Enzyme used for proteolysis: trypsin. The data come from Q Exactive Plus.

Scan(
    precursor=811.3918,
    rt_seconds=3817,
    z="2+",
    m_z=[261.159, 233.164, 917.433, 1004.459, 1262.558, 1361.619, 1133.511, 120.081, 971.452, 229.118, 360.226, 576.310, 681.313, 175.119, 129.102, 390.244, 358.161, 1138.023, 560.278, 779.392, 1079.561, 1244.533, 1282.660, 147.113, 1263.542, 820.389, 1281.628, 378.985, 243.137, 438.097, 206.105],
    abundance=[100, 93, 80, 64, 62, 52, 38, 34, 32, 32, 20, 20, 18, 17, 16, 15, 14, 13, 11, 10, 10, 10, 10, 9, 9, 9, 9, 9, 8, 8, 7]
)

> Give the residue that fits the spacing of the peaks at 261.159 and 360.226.
The spacing of 99.067 matches valine (V), whose residue mass is 99.068.

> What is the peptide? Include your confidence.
{"FIVEESPEDADSKR": "99%"}

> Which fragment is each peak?
- 120.081: immonium F
- 175.119: y1
- 229.118: int. VE
- 233.164: a2
- 261.159: b2
- 358.161: int. VEE
- 360.226: b3
- 390.244: y3
- 576.310: y5
- 681.313: y12²⁺
- 820.389: y7
- 917.433: y8
- 1004.459: y9
- 1133.511: y10
- 1244.533: y11-H2O
- 1262.558: y11
- 1361.619: y12

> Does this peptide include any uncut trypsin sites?
The number of missed sites is 1: after K13.